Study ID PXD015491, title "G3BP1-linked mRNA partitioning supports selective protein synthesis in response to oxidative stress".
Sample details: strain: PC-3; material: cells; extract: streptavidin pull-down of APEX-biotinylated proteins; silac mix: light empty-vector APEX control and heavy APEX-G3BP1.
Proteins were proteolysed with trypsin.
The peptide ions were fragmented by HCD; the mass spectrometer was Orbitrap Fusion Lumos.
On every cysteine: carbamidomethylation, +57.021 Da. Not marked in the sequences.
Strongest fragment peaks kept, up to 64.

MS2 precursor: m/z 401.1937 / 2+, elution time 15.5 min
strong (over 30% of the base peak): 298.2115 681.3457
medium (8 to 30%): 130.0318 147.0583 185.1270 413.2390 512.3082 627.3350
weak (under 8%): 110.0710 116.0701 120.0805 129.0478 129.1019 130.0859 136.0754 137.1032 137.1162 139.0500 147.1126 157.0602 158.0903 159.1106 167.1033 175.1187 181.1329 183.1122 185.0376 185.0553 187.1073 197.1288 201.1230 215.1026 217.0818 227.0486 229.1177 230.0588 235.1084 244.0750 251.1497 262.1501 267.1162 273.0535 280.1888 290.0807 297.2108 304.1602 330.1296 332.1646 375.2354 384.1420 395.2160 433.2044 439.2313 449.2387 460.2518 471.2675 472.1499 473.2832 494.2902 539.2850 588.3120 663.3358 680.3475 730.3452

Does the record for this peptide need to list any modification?
Yes. Present: a heavy SILAC label on R7.

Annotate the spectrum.
185.13 = y1 +R(+10); 298.21 = y2 +I; 413.24 = y3 +D

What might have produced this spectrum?
- DAMADIR(+10) | probable

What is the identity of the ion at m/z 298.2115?
m/z 298.2115, ion y2, the last 2 residues (IR), charge 1+.

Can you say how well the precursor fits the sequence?
With a calculated m/z of 401.1936, the error comes to +0.3 ppm.